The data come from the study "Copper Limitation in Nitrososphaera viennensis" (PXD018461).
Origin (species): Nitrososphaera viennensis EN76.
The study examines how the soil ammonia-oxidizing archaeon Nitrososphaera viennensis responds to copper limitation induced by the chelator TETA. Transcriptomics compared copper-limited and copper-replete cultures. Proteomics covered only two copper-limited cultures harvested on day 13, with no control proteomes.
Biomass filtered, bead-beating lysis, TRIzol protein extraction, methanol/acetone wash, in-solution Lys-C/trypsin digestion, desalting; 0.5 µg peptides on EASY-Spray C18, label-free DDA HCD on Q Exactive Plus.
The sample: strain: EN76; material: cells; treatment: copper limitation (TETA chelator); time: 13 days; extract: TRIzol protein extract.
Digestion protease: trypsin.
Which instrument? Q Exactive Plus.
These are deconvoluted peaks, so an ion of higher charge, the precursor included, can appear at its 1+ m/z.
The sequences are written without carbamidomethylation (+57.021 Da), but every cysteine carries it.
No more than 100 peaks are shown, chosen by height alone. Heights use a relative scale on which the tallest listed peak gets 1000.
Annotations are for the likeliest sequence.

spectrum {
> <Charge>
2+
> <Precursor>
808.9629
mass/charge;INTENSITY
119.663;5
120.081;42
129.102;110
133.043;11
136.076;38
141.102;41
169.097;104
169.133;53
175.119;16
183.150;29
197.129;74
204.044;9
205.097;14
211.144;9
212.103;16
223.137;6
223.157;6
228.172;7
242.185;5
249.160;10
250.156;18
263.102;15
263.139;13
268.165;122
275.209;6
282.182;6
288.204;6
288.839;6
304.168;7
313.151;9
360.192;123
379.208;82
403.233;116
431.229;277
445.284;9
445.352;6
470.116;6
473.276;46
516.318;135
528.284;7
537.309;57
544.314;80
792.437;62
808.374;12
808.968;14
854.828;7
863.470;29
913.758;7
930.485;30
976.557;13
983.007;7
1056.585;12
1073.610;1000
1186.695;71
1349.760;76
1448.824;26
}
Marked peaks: F immonium = 120.081; Y immonium = 136.076; a2 = 141.102; b2 = 169.097; PV-CO internal = 169.133; y1 = 175.119; IP-CO internal = 183.150; PV internal = 197.129; FG internal = 205.097; IP internal = 211.144; LK internal = 242.185; b3-H2O = 250.156; DF internal = 263.102; VY internal = 263.139; b3 = 268.165; PLA internal = 282.182; PVY internal = 360.192; y3 = 379.208; a4 = 403.233; b4 = 431.229; PVYI internal = 473.276; a5 = 516.318; y10++ = 537.309; b5 = 544.314; y7 = 792.437; y8 = 863.470; y9 = 976.557; y10-NH3 = 1056.585; y10 = 1073.610; y11 = 1186.695; y12 = 1349.760; y13 = 1448.824
Proposed peptide: APVYIPLAGLKDFGR [0.99]
Modifications: none; Mass error: +1.6 ppm; Matched intensity: 90%; From protein: Uncharacterized protein (NVIE_017090, A0A060HS38); Position in protein: 5-19; Precursor neutral mass: 1615.911 Da